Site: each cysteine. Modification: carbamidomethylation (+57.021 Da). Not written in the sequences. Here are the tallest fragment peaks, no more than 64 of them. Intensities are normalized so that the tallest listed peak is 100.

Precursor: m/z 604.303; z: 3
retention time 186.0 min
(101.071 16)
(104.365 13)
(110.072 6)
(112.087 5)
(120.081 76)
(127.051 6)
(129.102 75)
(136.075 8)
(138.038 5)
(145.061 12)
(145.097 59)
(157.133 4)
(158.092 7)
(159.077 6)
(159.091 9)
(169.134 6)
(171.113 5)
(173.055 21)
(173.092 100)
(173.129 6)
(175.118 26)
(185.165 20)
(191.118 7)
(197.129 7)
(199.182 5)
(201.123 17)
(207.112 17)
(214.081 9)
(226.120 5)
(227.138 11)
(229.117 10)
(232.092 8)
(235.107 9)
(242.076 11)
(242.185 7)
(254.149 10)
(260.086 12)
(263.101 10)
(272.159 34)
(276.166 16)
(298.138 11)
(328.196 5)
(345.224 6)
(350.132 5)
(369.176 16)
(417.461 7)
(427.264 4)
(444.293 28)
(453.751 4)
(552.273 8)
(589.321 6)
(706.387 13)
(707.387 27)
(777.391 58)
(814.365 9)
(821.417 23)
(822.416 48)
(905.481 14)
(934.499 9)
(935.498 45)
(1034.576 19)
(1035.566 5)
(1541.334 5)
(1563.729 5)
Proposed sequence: DGSFDLSALKPQFETR
Certainty: highly likely
Calculated monoisotopic mass: 1809.8897 Da | Intensity explained: 31% | Bond coverage: 7 of 15 | Protein match: Threonine synthase (thrC, A0ABR4RD87) | Species: Bordetella bronchiseptica | Order taken from the database: D1-G2, F4-L9, P11-Q12, F13-E14
Matched peaks:
120.081 immonium F
777.391 y6
272.159 internal LSA
175.118 y1
173.055 b2
276.166 y2
101.071 immonium Q
905.481 y7
260.086 b3
145.061 a2
242.076 b3-H2O
254.149 internal LSA-H2O
552.273 y4
232.092 a3
158.092 y1-NH3
350.132 internal SFD
112.087 immonium R-NH3

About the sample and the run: Derived from Bordetella bronchiseptica. Recorded for this sample: material: cells; medium: Stainer-Scholte medium. The proteins underwent trypsin digestion. The mass spectrometer used for acquisition was Q Exactive.